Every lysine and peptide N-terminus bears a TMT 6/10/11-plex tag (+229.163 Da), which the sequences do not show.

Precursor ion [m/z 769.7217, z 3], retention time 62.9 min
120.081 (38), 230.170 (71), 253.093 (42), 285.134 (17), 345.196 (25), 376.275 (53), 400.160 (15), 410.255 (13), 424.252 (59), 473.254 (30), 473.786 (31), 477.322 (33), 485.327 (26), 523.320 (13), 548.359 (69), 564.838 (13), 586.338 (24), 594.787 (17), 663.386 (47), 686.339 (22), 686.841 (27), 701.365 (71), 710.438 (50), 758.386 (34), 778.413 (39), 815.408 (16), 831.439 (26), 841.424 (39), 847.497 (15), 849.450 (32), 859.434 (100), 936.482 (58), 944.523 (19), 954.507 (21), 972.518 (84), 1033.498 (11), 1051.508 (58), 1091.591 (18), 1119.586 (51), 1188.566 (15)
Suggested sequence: DQLDGTLFHDSADDATK - 99%
Chemical formula: C93[13C]8H157N23[15N]2O36 | Monoisotopic mass: 2306.1432 Da | Taxon: Drosophila melanogaster | Order not shown by the fragments: none
Peaks accounted for: 120.08 [F immonium], 230.17 [tag ion], 253.09 [HD internal], 285.13 [FH internal], 345.20 [b1], 376.28 [y1], 400.16 [FHD internal], 473.25 [b2], 477.32 [y2], 548.36 [y3], 586.34 [b3], 594.79 [y9 2+], 663.39 [y4], 686.34 [b10 2+], 686.84 [b10 2+ M+1], 701.37 [b4], 758.39 [b5], 778.41 [y5], 831.44 [y6-H2O], 841.42 [b6-H2O], 849.45 [y6], 859.43 [b6], 936.48 [y7], 944.52 [a7], 954.51 [b7-H2O], 972.52 [b7], 1033.50 [y8-H2O], 1051.51 [y8], 1091.59 [a8], 1119.59 [b8], 1188.57 [y9]

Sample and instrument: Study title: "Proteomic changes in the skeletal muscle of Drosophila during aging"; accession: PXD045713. Species: Drosophila melanogaster. Conditions of this sample: run type: fraction series; strain: w1118; material: thorax (skeletal muscle), male; mixed conditions: age 1 week and 8 weeks; fraction: 2. Digest: trypsin. Mass spectrometer: Orbitrap Fusion. Fragmentation method: HCD.